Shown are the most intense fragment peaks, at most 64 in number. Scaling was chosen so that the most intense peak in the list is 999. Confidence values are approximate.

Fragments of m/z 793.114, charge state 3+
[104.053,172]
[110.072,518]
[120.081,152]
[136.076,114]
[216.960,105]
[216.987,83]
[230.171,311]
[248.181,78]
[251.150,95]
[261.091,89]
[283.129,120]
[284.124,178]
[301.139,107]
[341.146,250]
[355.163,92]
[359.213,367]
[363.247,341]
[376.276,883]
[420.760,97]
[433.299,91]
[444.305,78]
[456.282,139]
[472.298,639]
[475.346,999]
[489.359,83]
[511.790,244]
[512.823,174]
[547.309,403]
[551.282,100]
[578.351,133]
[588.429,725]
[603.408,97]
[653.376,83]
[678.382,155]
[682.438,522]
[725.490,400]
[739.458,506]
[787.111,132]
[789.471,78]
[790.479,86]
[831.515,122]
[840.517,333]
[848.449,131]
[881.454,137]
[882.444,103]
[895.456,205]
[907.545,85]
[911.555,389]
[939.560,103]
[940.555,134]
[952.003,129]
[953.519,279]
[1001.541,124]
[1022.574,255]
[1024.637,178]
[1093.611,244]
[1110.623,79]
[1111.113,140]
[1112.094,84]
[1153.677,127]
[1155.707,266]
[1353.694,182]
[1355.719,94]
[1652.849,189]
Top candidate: [+229.1629]-ELPLGPADAMELADHLVK[+229.1629]
Match confidence: confident
Next best: none
Mods: a TMT 6/10/11-plex tag on the N-terminus and a TMT 6/10/11-plex tag on K18 | Molecular formula: C101[13C]8H179N23[15N]2O31S | Calculated monoisotopic mass: 2376.3129 Da | Intensity explained: 77% | Bonds covered: 15 of 17 | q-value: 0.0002
Fragment assignments: 104.053 = immonium M; 110.072 = immonium H; 230.171 = whole tag; 251.150 = HL internal; 261.091 = ME internal; 284.124 = PAD internal; 341.146 = GPAD internal; 355.163 = PADA internal; 359.213 = b1; 363.247 = y4^2+; 376.276 = y1; 420.760 = y5^2+; 444.305 = a2; 456.282 = y6^2+; 472.298 = b2; 475.346 = y2; 512.823 = y7^2+; 551.282 = PLGPAD internal; 588.429 = y3; 678.382 = y10^2+; 682.438 = b4; 725.490 = y4; 739.458 = b5; 787.111 = prec-18^3+; 840.517 = y5; 848.449 = y14^2+; 895.456 = b15^2+; 907.545 = b7; 911.555 = y6; 952.003 = b16^2+; 953.519 = y16^2+; 1001.541 = b17^2+; 1022.574 = b8; 1024.637 = y7; 1093.611 = b9; 1153.677 = y8; 1353.694 = b11; 1652.849 = b14

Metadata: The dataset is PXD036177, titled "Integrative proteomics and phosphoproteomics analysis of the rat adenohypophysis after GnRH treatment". The sample comes from Rattus norvegicus. Sample details: material: adenohypophysis; multiplexed conditions: negative control and GnRH (gonadorelin) treated. Peptides were produced with trypsin as the protease. Fragmentation: HCD; instrument: Q Exactive HF.